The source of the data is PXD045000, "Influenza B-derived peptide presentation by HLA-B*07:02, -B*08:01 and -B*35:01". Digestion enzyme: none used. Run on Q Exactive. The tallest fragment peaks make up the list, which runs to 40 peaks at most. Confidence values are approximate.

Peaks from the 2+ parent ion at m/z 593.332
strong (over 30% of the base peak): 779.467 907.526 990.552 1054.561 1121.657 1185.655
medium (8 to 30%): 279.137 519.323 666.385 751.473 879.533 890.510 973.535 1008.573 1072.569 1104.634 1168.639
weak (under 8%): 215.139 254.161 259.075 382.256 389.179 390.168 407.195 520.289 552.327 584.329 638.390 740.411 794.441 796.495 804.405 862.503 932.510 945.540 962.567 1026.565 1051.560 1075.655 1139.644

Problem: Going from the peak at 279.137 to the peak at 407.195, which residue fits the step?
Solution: With a residue mass of 128.059, glutamine (Q) matches the gap of 128.058.

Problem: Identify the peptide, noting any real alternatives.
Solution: RPKHFLQM(+15.99)L, 99%

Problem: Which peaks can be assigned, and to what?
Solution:
215.139  y2-CH4SO
254.161  b2
279.137  y2
382.256  b3
390.168  y3-NH3
407.195  y3
584.329  precursor-H2O^2
638.390  a5
666.385  b5
740.411  y6-CH4SO
751.473  a6
779.467  b6
804.405  y6
879.533  a7
907.526  b7
932.510  y7
1026.565  a8
1054.561  b8
1185.655  precursor

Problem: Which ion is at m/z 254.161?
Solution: m/z 254.161 corresponds to b2, i.e. the first 2 residues (RP), charge 1+.

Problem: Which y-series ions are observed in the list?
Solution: y2, y3, y6 and y7.